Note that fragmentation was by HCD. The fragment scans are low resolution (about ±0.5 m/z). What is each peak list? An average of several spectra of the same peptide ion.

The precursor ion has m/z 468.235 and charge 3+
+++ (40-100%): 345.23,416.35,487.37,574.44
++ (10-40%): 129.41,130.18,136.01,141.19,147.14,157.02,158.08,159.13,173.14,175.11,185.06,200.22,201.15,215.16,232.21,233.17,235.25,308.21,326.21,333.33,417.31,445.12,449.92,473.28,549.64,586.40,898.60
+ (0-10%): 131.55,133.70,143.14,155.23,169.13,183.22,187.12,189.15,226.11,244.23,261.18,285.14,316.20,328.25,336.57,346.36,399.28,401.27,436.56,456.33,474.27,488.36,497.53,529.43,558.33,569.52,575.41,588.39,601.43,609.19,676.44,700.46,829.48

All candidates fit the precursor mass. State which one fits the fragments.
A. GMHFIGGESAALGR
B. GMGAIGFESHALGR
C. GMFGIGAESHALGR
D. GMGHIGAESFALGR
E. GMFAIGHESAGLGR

A, that is, GMHFIGGESAALGR.

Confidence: 0.99
What each peak is:
- y3^2, 173.14
- y1, 175.11
- b2, 189.15
- y2-17, 215.16
- y2, 232.21
- y5^2, 244.23
- b3-18, 308.21
- b3, 326.21
- y3-17, 328.25
- y3, 345.23
- y4-17, 399.28
- y4, 416.35
- y4+i, 417.31
- b4, 473.28
- b4+i, 474.27
- y5, 487.37
- y5+i, 488.36
- a5, 558.33
- y6, 574.44
- y6+i, 575.41
- b5 or b12^2, 586.40
- b7, 700.46
- b8, 829.48